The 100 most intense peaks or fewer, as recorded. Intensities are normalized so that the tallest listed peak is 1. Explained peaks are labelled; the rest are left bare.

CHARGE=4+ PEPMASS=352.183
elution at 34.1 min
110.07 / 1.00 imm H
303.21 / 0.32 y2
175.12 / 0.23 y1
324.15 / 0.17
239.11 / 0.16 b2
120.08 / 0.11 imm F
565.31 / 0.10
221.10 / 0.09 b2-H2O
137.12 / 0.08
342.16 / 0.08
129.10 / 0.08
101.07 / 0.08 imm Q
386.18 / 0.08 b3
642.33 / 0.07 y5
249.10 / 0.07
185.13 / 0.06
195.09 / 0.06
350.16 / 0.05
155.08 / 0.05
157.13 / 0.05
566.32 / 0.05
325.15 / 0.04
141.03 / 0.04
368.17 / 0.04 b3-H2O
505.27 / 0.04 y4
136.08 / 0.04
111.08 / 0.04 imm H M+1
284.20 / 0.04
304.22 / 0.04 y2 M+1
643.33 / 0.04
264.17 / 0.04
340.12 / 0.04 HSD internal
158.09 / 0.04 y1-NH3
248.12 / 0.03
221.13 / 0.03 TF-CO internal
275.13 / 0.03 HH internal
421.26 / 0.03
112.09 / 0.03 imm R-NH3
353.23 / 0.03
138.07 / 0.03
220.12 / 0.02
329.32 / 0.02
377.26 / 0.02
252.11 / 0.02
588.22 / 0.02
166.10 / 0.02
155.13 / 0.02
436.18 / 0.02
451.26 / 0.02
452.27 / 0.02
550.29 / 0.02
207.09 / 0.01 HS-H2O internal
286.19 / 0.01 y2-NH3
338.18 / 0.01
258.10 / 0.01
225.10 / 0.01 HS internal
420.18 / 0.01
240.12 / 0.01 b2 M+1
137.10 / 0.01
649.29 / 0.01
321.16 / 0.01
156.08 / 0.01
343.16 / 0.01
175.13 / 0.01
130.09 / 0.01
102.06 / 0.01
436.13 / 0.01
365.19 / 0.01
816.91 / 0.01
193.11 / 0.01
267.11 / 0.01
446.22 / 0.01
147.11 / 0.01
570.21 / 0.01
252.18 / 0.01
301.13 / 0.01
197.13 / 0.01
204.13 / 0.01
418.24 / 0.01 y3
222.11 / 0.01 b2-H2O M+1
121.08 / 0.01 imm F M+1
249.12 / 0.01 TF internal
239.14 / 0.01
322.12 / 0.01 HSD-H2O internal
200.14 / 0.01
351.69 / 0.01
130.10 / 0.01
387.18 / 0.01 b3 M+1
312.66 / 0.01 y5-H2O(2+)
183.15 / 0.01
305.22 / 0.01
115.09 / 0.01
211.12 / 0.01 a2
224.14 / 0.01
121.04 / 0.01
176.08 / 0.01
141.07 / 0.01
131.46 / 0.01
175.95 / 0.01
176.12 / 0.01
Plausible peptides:
* HTFLQHHSDKR	confident
Mods: none; Molecular formula: C61H92N22O17; Theoretical neutral mass: 1404.7011 Da; Protein match: Platelet-derived growth factor receptor beta (PDGFRB, P09619); Residues: 698-708; Precursor neutral mass: 1404.703 Da

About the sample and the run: Taxon: Homo sapiens. Experimental condition: material: eutopic endometrial stromal cells; clinical group: control (no endometriosis); method: SILAC spike-in standard, Q Exactive LC-MS/MS. Digested with trypsin. The technique used to fragment the peptides was HCD.